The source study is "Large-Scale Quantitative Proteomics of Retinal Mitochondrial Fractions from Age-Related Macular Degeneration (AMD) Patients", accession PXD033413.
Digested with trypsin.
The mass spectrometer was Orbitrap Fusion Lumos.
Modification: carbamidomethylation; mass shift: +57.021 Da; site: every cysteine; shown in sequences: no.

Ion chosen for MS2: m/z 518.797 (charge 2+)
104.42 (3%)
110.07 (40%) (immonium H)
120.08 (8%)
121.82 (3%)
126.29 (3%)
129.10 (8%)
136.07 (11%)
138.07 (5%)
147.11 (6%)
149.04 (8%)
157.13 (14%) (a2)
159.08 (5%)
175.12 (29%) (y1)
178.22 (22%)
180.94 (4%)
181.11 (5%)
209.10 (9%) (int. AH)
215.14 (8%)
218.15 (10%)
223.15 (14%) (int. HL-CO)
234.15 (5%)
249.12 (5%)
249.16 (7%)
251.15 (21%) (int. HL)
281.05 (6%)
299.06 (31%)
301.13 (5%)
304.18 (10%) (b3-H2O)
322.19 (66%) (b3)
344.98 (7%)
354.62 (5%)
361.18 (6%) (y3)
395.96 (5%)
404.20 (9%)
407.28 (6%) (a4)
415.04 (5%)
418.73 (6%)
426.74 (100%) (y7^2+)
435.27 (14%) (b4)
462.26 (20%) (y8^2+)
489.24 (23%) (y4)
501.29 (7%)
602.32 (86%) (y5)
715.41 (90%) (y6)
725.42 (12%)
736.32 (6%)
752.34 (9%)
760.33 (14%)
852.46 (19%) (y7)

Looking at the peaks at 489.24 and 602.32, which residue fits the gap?
The peaks are 113.08 apart, matching leucine or isoleucine (L/I) with residue mass 113.08.

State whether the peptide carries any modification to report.
No modification to report.

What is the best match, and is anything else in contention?
LAHLLQADR (99%)

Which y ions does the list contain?
y1, y3, y4, y5, y6, y7 and y8.

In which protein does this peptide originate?
Cone cGMP-specific 3',5'-cyclic phosphodiesterase subunit alpha' (PDE6C, P51160), residues 87 to 95.

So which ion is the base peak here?
m/z 426.74 is identified as y7^2+, representing the last 7 residues (HLLQADR), charge 2+.